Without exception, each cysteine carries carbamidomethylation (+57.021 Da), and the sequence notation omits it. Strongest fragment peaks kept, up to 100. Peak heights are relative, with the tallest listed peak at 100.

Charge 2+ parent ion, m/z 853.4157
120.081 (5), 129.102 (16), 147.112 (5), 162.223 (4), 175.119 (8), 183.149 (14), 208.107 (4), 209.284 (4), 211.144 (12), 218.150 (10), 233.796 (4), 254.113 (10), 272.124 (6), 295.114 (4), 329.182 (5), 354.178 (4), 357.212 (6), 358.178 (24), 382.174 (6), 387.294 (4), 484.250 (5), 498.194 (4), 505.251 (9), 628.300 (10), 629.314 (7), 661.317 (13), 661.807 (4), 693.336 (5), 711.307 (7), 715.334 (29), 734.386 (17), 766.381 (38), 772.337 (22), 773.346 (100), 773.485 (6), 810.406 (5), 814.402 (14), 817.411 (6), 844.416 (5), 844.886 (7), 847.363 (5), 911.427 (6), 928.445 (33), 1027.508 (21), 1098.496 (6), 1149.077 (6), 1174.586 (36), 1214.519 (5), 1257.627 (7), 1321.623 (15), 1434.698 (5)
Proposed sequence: SSPLM[Oxidation]FVNVSGSHEAK (99%)
Modifications: oxidation on M5
Calculated mass: 1704.8141 Da
Precursor mass error: +1.6 ppm
Cleavages seen: 12 of 15
Organism: Homo sapiens
Precursor neutral mass: 1704.817 Da
Fragment ions: 120.081 -> immonium F, 129.102 -> y1-H2O, 147.112 -> y1, 183.149 -> internal PL-CO, 211.144 -> internal PL, 218.150 -> y2, 254.113 -> b3-H2O, 272.124 -> b3, 295.114 -> internal M[Oxidation]F, 329.182 -> y3-H2O, 358.178 -> internal PLM[Oxidation], 484.250 -> y4, 505.251 -> y10-H2O²⁺, 628.300 -> y6, 629.314 -> y12-CH4SO²⁺, 661.317 -> y12²⁺, 661.807 -> y12²⁺ isotope, 715.334 -> y7, 734.386 -> y14-CH4SO²⁺, 766.381 -> y14²⁺, 814.402 -> y8, 844.416 -> p-H2O²⁺, 844.886 -> p-NH3²⁺, 911.427 -> y9-NH3, 928.445 -> y9, 1027.508 -> y10, 1174.586 -> y11, 1257.627 -> y12-CH4SO, 1321.623 -> y12, 1434.698 -> y13

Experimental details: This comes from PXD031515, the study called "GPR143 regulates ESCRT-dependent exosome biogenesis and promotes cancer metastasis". The biological material was derived from Homo sapiens. Source instrument: Q Exactive.